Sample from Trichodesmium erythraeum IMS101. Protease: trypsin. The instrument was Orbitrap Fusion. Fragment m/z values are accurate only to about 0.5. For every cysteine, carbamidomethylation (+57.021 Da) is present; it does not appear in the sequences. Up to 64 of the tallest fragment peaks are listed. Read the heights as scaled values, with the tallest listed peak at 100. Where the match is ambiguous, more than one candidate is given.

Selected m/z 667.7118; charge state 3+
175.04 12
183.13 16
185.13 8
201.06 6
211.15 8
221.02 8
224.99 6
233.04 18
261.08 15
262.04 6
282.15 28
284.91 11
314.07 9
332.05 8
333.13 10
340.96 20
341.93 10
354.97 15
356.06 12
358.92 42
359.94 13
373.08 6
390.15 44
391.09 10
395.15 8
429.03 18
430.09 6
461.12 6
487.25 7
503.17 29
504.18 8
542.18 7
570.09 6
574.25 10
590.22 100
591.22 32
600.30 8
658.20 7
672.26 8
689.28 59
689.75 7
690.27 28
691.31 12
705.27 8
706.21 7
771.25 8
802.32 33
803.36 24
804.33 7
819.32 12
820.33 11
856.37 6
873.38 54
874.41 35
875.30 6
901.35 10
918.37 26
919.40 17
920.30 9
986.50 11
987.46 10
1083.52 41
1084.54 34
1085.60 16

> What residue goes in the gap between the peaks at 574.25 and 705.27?
Difference 131.02, in line with methionine (M) (residue mass 131.04).

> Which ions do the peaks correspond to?
590.22 y6 | 689.28 y7 | 873.38 y9 | 390.15 y4 | 1083.52 y11 | 874.41 y9 13C | 1084.54 y11 13C | 802.32 y8 | 591.22 y6 13C | 503.17 y5 | 918.37 b8 | 233.04 a2 | 919.40 b8 13C | 261.08 b2 | 175.04 y1 | 819.32 b7 | 986.50 y10 | 333.13 y3 | 901.35 b8-NH3 | 574.25 b5 | 391.09 y4 13C | 314.07 b3-H2O | 705.27 b6 | 600.30 b11(2+) | 771.25 y15(2+) | 332.05 b3 | 672.26 y7-NH3 | 504.18 y5 13C | 542.18 y11(2+) | 461.12 b4 | 373.08 y4-NH3 | 856.37 y9-NH3

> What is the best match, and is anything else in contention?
{"FLAELMNVPIAIVSLGASR": "confident"}

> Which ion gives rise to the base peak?
The ion y6 accounts for m/z 590.22: the last 6 residues (SLGASR), charge 1+.